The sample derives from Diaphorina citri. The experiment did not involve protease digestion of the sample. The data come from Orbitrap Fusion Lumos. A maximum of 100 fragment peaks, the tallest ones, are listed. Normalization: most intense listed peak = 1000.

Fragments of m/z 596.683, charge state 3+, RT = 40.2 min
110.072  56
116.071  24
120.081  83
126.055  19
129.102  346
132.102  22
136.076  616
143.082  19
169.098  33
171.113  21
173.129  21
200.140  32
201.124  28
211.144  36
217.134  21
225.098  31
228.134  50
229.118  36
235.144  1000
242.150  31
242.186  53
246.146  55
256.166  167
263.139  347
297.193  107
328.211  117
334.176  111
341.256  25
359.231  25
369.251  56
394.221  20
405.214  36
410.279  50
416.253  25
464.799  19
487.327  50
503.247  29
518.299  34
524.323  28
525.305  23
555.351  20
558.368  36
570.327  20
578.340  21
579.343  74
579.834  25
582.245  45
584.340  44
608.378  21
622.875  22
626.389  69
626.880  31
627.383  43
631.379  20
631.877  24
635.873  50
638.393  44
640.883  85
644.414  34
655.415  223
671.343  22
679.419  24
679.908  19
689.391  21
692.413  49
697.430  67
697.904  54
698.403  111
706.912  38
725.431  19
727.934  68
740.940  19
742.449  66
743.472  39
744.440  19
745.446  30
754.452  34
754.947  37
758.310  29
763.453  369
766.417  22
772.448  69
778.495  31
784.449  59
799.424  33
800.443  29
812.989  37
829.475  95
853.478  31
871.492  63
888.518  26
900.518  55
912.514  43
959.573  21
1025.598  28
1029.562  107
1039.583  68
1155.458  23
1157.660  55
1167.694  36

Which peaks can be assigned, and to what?
132.102: y1, 246.146: y2, 359.231: y3, 487.327: y4, 558.368: y5, 655.415: y6, 328.211: y6++, 742.449: y7, 829.475: y8, 900.518: y9, 1029.562: y10, 1157.660: y11, 635.873: y12++, 692.413: y13++, 727.934: y14++, 763.453: y15++, 812.989: y16++, 263.139: b2, 334.176: b3, 405.214: b4, 518.299: b5, 631.379: b6, 888.518: b8, 228.134: y2-H2O, 229.118: y2-NH3, 638.393: y6-NH3, 570.327: y11-H2O++, 754.452: y15-H2O++, 754.947: y15-NH3++, 871.492: b8-NH3, 235.144: a2, 143.082: int(AA), 169.098: int(PA), 171.113: int(VA), 200.140: int(AK), 242.150: int(VAA), 242.186: int(LK), 256.166: int(AAL), 297.193: int(PAK), 369.251: int(AALL), 410.279: int(PAKI), 524.323: int(PAKIN), 136.076: Y immonium

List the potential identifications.
- YVAALLKEASSPAKINI: 0.99

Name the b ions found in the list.
b2, b3, b4, b5, b6 and b8.

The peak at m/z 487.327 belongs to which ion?
m/z 487.327: y4, the last 4 residues (KINI), charge 1+.

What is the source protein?
Uncharacterized protein LOC103508462 isoform X1 (LOC103508462, A0A3Q0IWU5), residues 500 to 516; it is shared, with other genes numbering 1.